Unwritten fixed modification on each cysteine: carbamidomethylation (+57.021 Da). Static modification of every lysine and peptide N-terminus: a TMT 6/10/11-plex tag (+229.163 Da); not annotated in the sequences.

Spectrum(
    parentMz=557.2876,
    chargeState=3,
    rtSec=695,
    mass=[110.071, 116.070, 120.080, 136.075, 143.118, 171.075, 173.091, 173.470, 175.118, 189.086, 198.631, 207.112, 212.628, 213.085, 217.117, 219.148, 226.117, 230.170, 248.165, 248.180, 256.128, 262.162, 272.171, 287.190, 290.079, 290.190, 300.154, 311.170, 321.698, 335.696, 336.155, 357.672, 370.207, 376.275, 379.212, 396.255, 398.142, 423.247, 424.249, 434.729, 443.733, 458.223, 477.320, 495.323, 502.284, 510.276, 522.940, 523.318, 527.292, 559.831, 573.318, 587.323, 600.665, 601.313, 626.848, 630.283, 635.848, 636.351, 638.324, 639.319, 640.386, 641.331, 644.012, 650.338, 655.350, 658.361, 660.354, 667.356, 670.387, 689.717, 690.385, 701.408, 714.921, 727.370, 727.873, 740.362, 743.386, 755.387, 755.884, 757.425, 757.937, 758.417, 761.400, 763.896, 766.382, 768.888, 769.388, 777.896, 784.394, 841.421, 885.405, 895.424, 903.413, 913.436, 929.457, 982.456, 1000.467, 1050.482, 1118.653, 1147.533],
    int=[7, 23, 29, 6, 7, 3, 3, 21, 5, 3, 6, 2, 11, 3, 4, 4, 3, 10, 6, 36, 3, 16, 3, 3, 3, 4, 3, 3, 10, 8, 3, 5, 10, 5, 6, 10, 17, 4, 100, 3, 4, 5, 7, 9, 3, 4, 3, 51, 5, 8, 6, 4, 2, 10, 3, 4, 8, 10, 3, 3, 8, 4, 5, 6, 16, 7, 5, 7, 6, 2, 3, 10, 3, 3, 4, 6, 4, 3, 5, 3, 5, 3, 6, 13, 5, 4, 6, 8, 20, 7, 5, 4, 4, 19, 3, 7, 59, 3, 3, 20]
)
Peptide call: GHVFSEEQRPGTP (almost certain, 99%)
Modifications: only the fixed ones; Error: -0.8 ppm; Bonds covered: 11 of 12; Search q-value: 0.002; Source protein: Elongation factor 2 (CTHT_0033570, G0S5T7); Position in protein: 754-766; Species: Chaetomium thermophilum
Peaks accounted for: 110.071 (Imm-H), 116.070 (y1), 120.080 (Imm-F), 212.628 (b2++), 217.117 (y2), 230.170 (cleaved tag), 256.128 (y3-H2O), 262.162 (b3++), 287.190 (b1), 335.696 (b4++), 370.207 (b5-H2O++), 379.212 (b5++), 396.255 (a2), 424.249 (b2), 434.729 (b6-H2O++), 443.733 (b6++), 495.323 (a3), 523.318 (b3), 527.292 (y5), 638.324 (y6-NH3), 641.331 (b9-H2O++), 650.338 (b9++), 655.350 (y6), 670.387 (b4), 727.370 (b11++), 727.873 (b11++ 13C), 766.382 (y7-H2O), 768.888 (b12-H2O++), 769.388 (b12-NH3++), 777.896 (b12++), 784.394 (y7), 895.424 (y8-H2O), 913.436 (y8), 982.456 (y9-H2O), 1000.467 (y9), 1147.533 (y10)

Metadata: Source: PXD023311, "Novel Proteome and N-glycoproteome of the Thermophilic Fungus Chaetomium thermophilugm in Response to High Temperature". Sample origin: Thermochaetoides thermophila. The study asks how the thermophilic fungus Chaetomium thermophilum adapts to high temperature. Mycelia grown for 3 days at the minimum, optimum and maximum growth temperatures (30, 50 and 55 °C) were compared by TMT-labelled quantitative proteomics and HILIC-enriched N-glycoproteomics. Experimental condition: strain: CGMCC 3.17990; material: mycelium; medium: CCM medium; time: 3 days growth; temperature: 30, 50 and 55 °C mixed in one TMT set; fraction: 10. Enzyme used for proteolysis: trypsin. Note that the data were acquired on Q Exactive Plus with HCD fragmentation.